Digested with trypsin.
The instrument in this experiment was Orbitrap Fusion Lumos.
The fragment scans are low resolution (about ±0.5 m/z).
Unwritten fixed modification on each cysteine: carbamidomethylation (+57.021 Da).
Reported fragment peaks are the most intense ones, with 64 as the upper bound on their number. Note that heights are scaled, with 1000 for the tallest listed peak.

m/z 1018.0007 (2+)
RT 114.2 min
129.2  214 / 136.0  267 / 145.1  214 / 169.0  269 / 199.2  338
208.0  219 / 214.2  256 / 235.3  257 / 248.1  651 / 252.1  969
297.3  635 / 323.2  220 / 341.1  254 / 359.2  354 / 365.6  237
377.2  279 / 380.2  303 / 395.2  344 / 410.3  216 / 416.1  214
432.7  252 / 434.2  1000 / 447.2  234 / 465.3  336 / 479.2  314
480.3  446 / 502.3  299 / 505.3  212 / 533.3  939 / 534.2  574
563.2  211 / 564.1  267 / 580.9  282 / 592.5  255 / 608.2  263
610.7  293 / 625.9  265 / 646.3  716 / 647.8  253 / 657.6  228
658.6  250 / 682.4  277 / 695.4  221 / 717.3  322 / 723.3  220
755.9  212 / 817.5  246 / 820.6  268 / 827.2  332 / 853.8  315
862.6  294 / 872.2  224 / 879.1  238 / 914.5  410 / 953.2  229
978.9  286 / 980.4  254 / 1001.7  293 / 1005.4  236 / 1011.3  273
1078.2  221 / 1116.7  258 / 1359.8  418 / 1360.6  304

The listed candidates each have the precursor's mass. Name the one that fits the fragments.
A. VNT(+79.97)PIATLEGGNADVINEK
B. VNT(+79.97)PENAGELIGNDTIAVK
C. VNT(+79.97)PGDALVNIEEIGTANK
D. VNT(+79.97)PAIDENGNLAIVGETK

Select D (VNT(+79.97)PAIDENGNLAIVGETK). Looking at matched b and y ions, we get 6 for A, 6 for B, 3 for C and 12 for D.

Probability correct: 0.99
Peak labels: y(1)-H2O 129.2, b(2) 214.2, y(2) 248.1, b(3)-H3PO4 297.3, y(3) 377.2, b(3) 395.2, y(4) 434.2, b(5)-H3PO4 465.3, y(5) 533.3, b(5) 563.2, y(6) 646.3, y(7) 717.3, y(17)-H3PO4 2+ 862.6, y(10) 1001.7, y(13) 1359.8, y(13) isotope 1360.6